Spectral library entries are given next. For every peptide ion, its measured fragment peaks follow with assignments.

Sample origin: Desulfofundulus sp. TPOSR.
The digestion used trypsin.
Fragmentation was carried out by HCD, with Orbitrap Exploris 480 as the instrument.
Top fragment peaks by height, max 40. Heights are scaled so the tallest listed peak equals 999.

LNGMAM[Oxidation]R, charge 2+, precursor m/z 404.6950
110.072  272, 129.102  135
131.119  105, 136.077  87
138.056  94, 147.114  102
175.119  182 [y1], 183.114  323
200.140  112 [a2], 211.108  215 [b2-17]
228.135  266 [b2], 232.141  92
273.151  136, 282.158  363
285.156  96 [b3], 296.155  200
323.172  396, 329.195  412 [y3-64]
357.187  103, 386.215  245
393.194  487 [y3], 398.206  160
398.538  136, 444.223  98
454.241  96, 460.237  87 [y4-64]
517.257  999 [y5-64], 524.233  98 [y4]
532.266  84, 533.288  223
581.255  756 [y5], 590.337  84
596.262  125, 614.273  333
620.317  295, 631.301  766 [y6-64]
660.258  96, 678.273  336 [y6-17]
679.267  116, 695.299  634 [y6]
Posterior probability: 98%

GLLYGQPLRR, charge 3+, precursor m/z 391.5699
101.071  33 [immonium Q], 112.088  43 [immonium R-17]
120.081  86, 129.102  115
136.076  157 [immonium Y], 143.119  565 [a2]
171.113  133 [b2], 173.130  23
175.119  168 [y1], 185.093  44
186.090  40, 231.114  62
249.128  36, 249.162  113 [internal-LY-28]
271.184  51 [y4(2+)], 272.109  43
277.157  39 [internal-LY], 284.198  24 [b3]
286.180  27, 304.164  73
363.723  297 [y6(2+)], 385.567  29 [p-18(3+)]
387.205  31, 436.743  37 [y7-17(2+)]
445.255  970 [y7(2+)], 484.280  24
501.798  999 [y8(2+)], 504.281  65 [b5]
505.281  117, 524.332  137 [y4-17]
541.355  84 [y4], 571.346  29
652.373  24, 709.411  98 [y6-17]
715.393  27, 726.433  35 [y6]
733.401  27, 846.486  39
847.479  25, 872.478  32 [y7-17]
Posterior probability: 99%

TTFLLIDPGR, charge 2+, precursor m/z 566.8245
120.081  374 [immonium F], 129.103  189
130.087  88, 136.076  182
157.098  56, 175.109  93 [a2]
175.122  63 [y1], 185.093  139 [b2-18]
193.098  172, 203.104  101 [b2]
212.104  44, 213.087  41 [internal-DP]
216.136  45, 221.094  78
233.166  117 [internal-FL-28], 261.161  75 [internal-FL]
272.172  178, 312.167  40 [y3-17]
329.194  999 [y3], 332.162  288 [b3-18]
350.173  128 [b3], 444.219  99 [y4]
445.243  39 [b4-18], 463.258  107 [b4]
509.776  40, 532.649  53
543.294  108, 557.307  298 [y5]
561.302  69, 635.360  56
642.357  41, 660.370  59
670.392  523 [y6], 690.354  40
749.943  103, 783.475  287 [y7]
805.427  77, 823.430  47
930.540  242 [y8], 1020.549  38
Posterior probability: 99%